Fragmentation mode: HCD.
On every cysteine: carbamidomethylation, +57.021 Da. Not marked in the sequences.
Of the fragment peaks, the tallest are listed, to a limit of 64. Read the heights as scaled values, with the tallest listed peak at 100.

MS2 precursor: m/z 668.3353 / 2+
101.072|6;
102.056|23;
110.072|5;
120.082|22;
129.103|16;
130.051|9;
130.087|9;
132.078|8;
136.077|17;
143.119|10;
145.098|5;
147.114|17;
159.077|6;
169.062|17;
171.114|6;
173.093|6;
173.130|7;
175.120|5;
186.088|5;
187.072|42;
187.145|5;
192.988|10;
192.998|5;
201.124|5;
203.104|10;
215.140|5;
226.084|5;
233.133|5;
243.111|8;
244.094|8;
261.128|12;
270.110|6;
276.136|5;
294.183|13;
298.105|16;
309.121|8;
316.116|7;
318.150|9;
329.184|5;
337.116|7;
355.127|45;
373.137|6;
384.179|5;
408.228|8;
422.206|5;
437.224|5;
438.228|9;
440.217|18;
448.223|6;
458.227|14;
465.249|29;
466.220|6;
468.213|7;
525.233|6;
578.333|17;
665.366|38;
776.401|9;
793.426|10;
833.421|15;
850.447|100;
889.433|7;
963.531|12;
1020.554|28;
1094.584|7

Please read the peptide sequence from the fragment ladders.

Neutral precursor mass: 1334.656 Da, from m/z 668.3353 at charge 2+.

Take water plus a proton (19.018) as the start and read the y series from the C-terminus:
y1 147.114: +128.096 = K
y2 294.183: +147.069 = F
y3 408.228: +114.045 = N
y4 465.249: +57.021 = G
y5 578.333: +113.084 = L/I
y6 665.366: +87.033 = S
y7 793.426: +128.060 = Q
y8 850.447: +57.021 = G
y9 963.531: +113.084 = L/I
y10 1020.554: +57.023 = G
Step from the final y ion to the whole peptide (MH+): 315.11 = a gap (could be E + W, in either order)

b-ion series, N-terminus onward, starting at 1.007 (a proton):
b 187.072: +186.065 = a gap (could be W, or A + D, or E + G, in either order)
b 316.116: +129.044 = E
b 373.137: +57.021 = G

What the steps support is (186.065 Da)EGLGQSLGNFK; they leave the rest open. L is written for L/I.

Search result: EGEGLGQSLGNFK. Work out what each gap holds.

The gap of 186.065 is EG, calculated 186.064.
Its calculated mass is 1334.647 Da, and the precursor gives 1334.656.

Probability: 0.99
Matched peaks: 850.447 (y8), 355.127 (b4-H2O), 187.072 (b2), 665.366 (y6), 465.249 (y4), 1020.554 (y10), 102.056 (a1), 120.082 (imm(F)), 169.062 (b2-H2O), 147.114 (y1), 578.333 (y5), 129.103 (y1-H2O), 298.105 (b3-H2O), 833.421 (y8-NH3), 294.183 (y2), 963.531 (y9), 143.119 (int(GL-CO)), 793.426 (y7), 776.401 (y7-NH3), 130.087 (y1-NH3), 244.094 (int(GEG)), 408.228 (y3), 468.213 (b5-H2O), 316.116 (b3), 173.130 (int(SL-CO)), 101.072 (imm(Q)), 525.233 (b6-H2O), 159.077 (a2), 171.114 (int(GL)), 373.137 (b4), 448.223 (y4-NH3), 226.084 (int(GEG-H2O)), 186.088 (int(GQ)), 329.184 (int(QSL)), 201.124 (int(SL))